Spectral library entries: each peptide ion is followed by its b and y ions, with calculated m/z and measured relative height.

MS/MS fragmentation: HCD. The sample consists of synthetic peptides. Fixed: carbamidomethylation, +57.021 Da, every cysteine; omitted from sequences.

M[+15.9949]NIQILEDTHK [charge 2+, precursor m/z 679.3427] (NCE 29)
147.113 0.14 [y1]
262.086 1.00 [b2]
284.172 0.15 [y2]
375.170 0.93 [b3]
385.219 0.23 [y3]
492.261 0.02 [y8++]
500.246 0.19 [y4]
503.228 0.27 [b4]
548.803 0.06 [y9++]
605.825 0.01 [y10++]
616.312 0.16 [b5]
629.289 0.34 [y5]
729.396 0.03 [b6]
742.373 0.77 [y6]
855.457 0.61 [y7]
858.439 0.02 [b7]
983.516 0.68 [y8]
1096.600 0.31 [y9]
1210.643 0.07 [y10]

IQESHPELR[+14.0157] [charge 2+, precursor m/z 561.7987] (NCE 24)
189.135 0.09 [y1]
242.150 0.53 [b2]
302.219 0.28 [y2]
333.190 0.07 [y5++]
371.193 0.17 [b3]
376.706 0.09 [y6++]
431.261 0.01 [y3]
441.227 0.26 [y7++]
458.225 0.08 [b4]
505.257 0.58 [y8++]
528.314 0.83 [y4]
595.283 0.36 [b5]
665.373 0.22 [y5]
752.405 0.38 [y6]
821.379 0.21 [b7]
881.448 1.00 [y7]
934.463 0.04 [b8]
1009.506 0.05 [y8]

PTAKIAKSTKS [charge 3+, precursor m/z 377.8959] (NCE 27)
106.050 0.34 [y1]
199.108 0.17 [b2]
234.145 0.11 [y2]
256.166 0.07 [b5++]
270.145 0.08 [b3]
275.663 0.07 [y5++]
311.182 0.08 [y6++]
335.193 0.06 [y3]
355.732 0.12 [b7++]
398.240 0.15 [b4]
399.248 0.06 [b8++]
422.225 0.24 [y4]
431.771 0.23 [y8++]
449.771 0.10 [b9++]
467.290 0.33 [y9++]
511.324 0.06 [b5]
513.819 0.21 [b10++]
517.814 1.00 [y10++]
550.320 0.20 [y5]
582.361 0.06 [b6]
621.357 0.31 [y6]
734.441 0.33 [y7]
862.536 0.06 [y8]

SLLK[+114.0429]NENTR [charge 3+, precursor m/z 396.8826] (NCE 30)
175.119 0.53 [y1]
201.123 0.47 [b2]
276.167 0.21 [y2]
390.210 0.44 [y3]
438.220 0.23 [y6++]
494.762 0.30 [y7++]
519.252 0.32 [y4]
633.295 1.00 [y5]
875.433 0.18 [y6]

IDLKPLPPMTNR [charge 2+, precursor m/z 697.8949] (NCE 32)
175.119 0.04 [y1]
229.118 0.11 [b2]
342.202 0.05 [b3]
358.181 0.10 [y6++]
463.250 0.02 [y8++]
470.297 0.01 [b4]
527.297 0.06 [y9++]
567.350 0.03 [b5]
583.839 0.02 [y10++]
618.303 0.02 [y5]
680.434 0.02 [b6]
715.356 0.24 [y6]
828.440 0.04 [y7]
925.492 1.00 [y8]
1053.587 0.02 [y9]

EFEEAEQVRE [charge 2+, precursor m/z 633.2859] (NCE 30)
148.060 0.05 [y1]
277.118 0.34 [b2]
304.162 0.46 [y2]
403.230 0.36 [y3]
406.161 0.13 [b3]
531.289 0.50 [y4]
660.331 0.83 [y5]
731.368 1.00 [y6]
860.411 0.88 [y7]
989.453 0.80 [y8]

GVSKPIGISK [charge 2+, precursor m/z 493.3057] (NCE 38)
147.113 0.20 [y1]
157.097 0.19 [b2]
234.145 0.41 [y2]
244.129 0.04 [b3]
307.697 0.05 [y6++]
347.229 0.05 [y3]
371.745 0.03 [y7++]
372.224 0.02 [b4]
404.250 0.39 [y4]
415.261 0.02 [y8++]
469.277 0.03 [b5]
517.334 0.10 [y5]
582.361 0.01 [b6]
614.387 1.00 [y6]
639.382 0.09 [b7]
742.482 0.07 [y7]
752.466 0.03 [b8]
829.514 0.20 [y8]

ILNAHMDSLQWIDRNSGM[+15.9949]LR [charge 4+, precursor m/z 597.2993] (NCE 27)
227.175 0.19 [b2]
398.195 0.03 [b7++]
421.880 0.03 [y10+++]
425.222 0.08 [y7++]
441.711 0.04 [b8++]
464.566 0.01 [y11+++]
482.735 0.14 [y8++]
498.253 0.03 [b9++]
539.277 0.41 [y9++]
549.314 0.04 [b5]
562.282 0.04 [b10++]
579.292 0.06 [y5]
632.317 1.00 [y10++]
658.981 0.25 [y16+++]
680.355 0.01 [b6]
682.660 0.10 [y17+++]
693.335 0.03 [y6]
696.346 0.51 [y11++]
720.674 0.96 [y18+++]
738.026 0.03 [b19+++]
752.888 0.04 [y12++]
758.369 0.87 [y19+++]
796.404 0.08 [y13++]
853.918 0.10 [y14++]
882.414 0.19 [b8]
919.438 0.13 [y15++]
987.967 0.04 [y16++]
995.498 0.08 [b9]
1023.486 0.01 [y17++]
1123.556 0.09 [b10]

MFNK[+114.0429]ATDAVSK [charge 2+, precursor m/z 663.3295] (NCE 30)
147.113 0.14 [y1]
234.145 0.58 [y2]
279.116 0.27 [b2]
333.213 0.12 [y3]
393.159 0.10 [b3]
404.250 0.20 [y4]
467.254 0.18 [y8++]
497.227 0.01 [b8++]
519.277 0.15 [y5]
524.275 0.47 [y9++]
590.277 0.03 [b10++]
597.809 0.34 [y10++]
620.325 0.45 [y6]
635.297 0.20 [b4]
691.362 1.00 [y7]
706.334 0.08 [b5]
807.382 0.03 [b6]
922.409 0.04 [b7]
933.500 0.33 [y8]
993.446 0.05 [b8]
1047.543 0.52 [y9]
1092.514 0.08 [b9]
1179.546 0.01 [b10]
1194.611 0.09 [y10]